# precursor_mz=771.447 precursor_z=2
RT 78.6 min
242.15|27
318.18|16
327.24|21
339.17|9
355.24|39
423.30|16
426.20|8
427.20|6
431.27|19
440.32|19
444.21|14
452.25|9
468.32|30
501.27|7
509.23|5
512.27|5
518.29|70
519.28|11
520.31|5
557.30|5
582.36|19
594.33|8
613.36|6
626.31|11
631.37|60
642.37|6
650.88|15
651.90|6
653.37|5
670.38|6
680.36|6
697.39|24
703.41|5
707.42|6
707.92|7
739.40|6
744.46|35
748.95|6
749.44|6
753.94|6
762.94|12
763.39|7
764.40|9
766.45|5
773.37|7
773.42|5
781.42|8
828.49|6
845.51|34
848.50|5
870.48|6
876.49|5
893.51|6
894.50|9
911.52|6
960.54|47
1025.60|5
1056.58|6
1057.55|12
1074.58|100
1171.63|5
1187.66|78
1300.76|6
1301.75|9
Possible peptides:
  AGLLLNDTLLSINGK (confidence 65%)
  AGLLINDTLLSINGK (confidence 35%)
The sequence fits with Ile and with Leu.
Fragment matches, assuming the first: 1074.58 (y10); 1187.66 (y11); 518.29 (y5); 631.37 (y6); 960.54 (y9); 355.24 (b4); 744.46 (y7); 845.51 (y8); 468.32 (b5); 242.15 (b3); 697.39 (b7); 327.24 (a4); 440.32 (a5); 582.36 (b6); 431.27 (y4); 318.18 (y3); 650.88 (y12 2+); 444.21 (LNDT internal); 1057.55 (y10-NH3); 762.94 (parent-NH3 2+); 894.50 (b9-NH3); 781.42 (b8-NH3); 594.33 (y11 2+); 501.27 (y5-NH3); 1056.58 (y10-H2O); 642.37 (y12-NH3 2+); 911.52 (b9); 828.49 (y8-NH3); 893.51 (b9-H2O); 707.42 (y13 2+); 613.36 (y6-H2O); 1300.76 (y12); 680.36 (b7-NH3)

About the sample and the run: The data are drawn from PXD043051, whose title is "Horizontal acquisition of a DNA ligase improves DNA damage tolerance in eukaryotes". The sample was prepared from Adineta vaga. Recorded for this sample: material: whole animal soluble protein extract. The digest was prepared with trypsin. Data acquired on timsTOF Pro.